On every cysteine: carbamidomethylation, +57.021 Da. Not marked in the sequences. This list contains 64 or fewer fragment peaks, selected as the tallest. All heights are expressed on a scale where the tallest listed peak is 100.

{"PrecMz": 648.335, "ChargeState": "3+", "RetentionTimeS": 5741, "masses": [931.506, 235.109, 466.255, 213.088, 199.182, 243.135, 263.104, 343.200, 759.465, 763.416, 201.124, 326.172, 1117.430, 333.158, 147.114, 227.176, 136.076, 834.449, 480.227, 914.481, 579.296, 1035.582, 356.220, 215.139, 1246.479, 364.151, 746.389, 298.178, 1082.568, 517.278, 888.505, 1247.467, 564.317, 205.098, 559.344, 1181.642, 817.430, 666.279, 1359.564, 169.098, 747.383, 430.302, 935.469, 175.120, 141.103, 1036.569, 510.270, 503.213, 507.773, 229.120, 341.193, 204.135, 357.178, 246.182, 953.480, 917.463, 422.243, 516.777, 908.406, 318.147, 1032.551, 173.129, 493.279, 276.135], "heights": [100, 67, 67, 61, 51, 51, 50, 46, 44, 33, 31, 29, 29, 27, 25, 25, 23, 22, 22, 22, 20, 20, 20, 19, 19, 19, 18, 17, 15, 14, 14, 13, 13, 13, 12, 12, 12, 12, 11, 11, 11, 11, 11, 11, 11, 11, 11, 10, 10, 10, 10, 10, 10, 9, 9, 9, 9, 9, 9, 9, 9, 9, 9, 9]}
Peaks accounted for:
136.076 → immonium Y
147.114 → y_1
246.182 → y_2
430.302 → y_4
503.213 → b_5
559.344 → y_5
666.279 → b_6
759.465 → y_7
888.505 → y_8
908.406 → b_8
1035.582 → y_9
Putative peptide: TSDQAYIEFESIEAIVK
Chance of being right: 90%
Lower-ranked matches: none
PTMs: none
Monoisotopic mass: 1941.9571 Da
Bond coverage: 9 of 16
From protein: Phosphatidylinositol 3,4,5-trisphosphate 5-phosphatase 2 (INPPL1, O15357)
Taxon: Homo sapiens
Neutral mass: 1941.983 Da
Residues whose order the peaks leave open: T1-A5, I7-E8, S11-I12, A14-I15

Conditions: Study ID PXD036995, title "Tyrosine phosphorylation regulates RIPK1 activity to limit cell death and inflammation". The sample is from Homo sapiens. The study asks how tyrosine phosphorylation of RIPK1 regulates TNF-induced cell death and inflammation. For the proteomics part, Flag-tagged human RIPK1 was overexpressed in HEK293T cells and immunoprecipitated to identify associated proteins, including candidate kinases, by LC-MS/MS of excised gel bands. Recorded for this sample: strain: HEK293T; material: cells; genotype: overexpression of Flag-tagged human RIPK1; treatment: anti-Flag pull-down of Flag-RIPK1; extract: anti-Flag immunoprecipitate, in-gel tryptic digest. Enzyme: trypsin. Fragmentation by HCD; spectra measured on Orbitrap Fusion.